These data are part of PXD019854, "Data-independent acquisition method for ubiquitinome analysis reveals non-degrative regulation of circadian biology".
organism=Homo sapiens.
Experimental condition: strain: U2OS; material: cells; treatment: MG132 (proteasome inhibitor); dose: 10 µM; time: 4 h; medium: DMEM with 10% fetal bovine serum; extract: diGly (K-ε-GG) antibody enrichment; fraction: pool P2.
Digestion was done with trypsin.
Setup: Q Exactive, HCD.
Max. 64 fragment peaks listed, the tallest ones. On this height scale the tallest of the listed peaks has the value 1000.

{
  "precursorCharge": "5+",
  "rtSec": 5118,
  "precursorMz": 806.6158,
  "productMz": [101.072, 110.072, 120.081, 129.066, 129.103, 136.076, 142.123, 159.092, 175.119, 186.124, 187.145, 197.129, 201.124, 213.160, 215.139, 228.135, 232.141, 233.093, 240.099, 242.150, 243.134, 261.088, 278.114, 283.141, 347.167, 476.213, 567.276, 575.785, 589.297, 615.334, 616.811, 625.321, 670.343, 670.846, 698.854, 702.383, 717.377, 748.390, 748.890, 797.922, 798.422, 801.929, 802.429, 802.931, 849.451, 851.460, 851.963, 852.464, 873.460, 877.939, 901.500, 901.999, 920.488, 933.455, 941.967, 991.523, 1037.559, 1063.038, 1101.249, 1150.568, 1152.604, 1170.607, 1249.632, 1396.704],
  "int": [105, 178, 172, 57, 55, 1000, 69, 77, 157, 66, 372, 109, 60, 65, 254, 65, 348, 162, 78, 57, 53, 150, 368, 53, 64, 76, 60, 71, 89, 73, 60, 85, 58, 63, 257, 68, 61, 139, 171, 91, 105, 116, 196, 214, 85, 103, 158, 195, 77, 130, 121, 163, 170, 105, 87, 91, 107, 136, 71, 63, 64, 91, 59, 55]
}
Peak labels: 175.119 y1+ +R; 232.141 y2+ +G; 347.167 y3+ +D; 476.213 y4+ +E; 589.297 y5+ +L; 702.383 y6+ +L; 849.451 y7+ +F; 920.488 y8+ +A; 991.523 y9+ +A; 670.343 y12++ +PNH; 1396.704 y13+ +G; 698.854 y13++; 748.390 y14++ +V; 797.922 y15++ +V; 877.939 y16++ +C[+57.0215]; 941.967 y17++ +Q; 1063.038 y18++ +K[+114.0429]; 278.114 b2+ +YN; 1150.568 b10+; 575.785 b10++; 1249.632 b11+ +V; 625.321 b11++; 933.455 y17-NH3++; 261.088 b2-NH3+; 567.276 b10-NH3++; 616.811 b11-NH3++; 187.145 TI-CO internal; 197.129 TI-H2O internal; 213.160 VL internal; 215.139 TI internal; 228.135 NL internal; 243.134 LE internal; 101.072 immonium Q; 110.072 immonium H; 120.081 immonium F; 136.076 immonium Y; 670.846 y12++ isotope; 748.890 y14++ isotope; 798.422 y15++ isotope
Potential peptides:
1) YNLNSHPPLNVLEQATIK[+114.0429]QC[+57.0215]VVGPNHAAFLLEDGR | almost certain
Intensity explained: 70%
Bond coverage: 19 of 34
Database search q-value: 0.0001
Source protein: E3 ubiquitin-protein ligase UBR5 (UBR5, O95071)
Protein positions: 32-66
Neutral mass: 4028.043 Da
Order taken from the database: Y1-N2, L3-N10, L12-I17, P24-H26